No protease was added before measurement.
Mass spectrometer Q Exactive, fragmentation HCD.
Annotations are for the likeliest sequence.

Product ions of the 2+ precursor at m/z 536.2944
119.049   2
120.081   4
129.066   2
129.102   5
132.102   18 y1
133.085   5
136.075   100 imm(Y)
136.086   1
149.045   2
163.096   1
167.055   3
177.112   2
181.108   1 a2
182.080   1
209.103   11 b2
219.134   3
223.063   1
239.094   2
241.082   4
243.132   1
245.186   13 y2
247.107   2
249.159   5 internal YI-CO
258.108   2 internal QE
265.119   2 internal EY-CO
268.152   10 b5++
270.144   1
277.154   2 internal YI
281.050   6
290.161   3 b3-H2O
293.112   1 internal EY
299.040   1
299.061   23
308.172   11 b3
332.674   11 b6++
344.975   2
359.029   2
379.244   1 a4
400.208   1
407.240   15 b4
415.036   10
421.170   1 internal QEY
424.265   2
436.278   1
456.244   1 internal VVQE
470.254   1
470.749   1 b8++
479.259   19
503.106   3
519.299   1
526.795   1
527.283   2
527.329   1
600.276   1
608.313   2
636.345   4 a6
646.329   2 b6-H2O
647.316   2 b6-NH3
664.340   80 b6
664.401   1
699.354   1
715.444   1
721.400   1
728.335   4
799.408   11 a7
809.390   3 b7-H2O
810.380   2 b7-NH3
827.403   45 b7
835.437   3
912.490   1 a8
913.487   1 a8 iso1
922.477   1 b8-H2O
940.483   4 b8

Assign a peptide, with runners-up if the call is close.
HAVVQEYIL, almost certain

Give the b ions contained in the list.
b2, b3, b4, b5, b6, b7 and b8.

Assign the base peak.
The peak at m/z 136.075 is the ion imm(Y), which here means the immonium ion of tyrosine.

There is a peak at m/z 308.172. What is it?
Ion: b3. m/z: 308.172. Corresponds to the first 3 residues (HAV), charge 1+.

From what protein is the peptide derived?
Translocating chain-associated membrane protein 2 (TRAM2, Q15035), residues 89 to 97.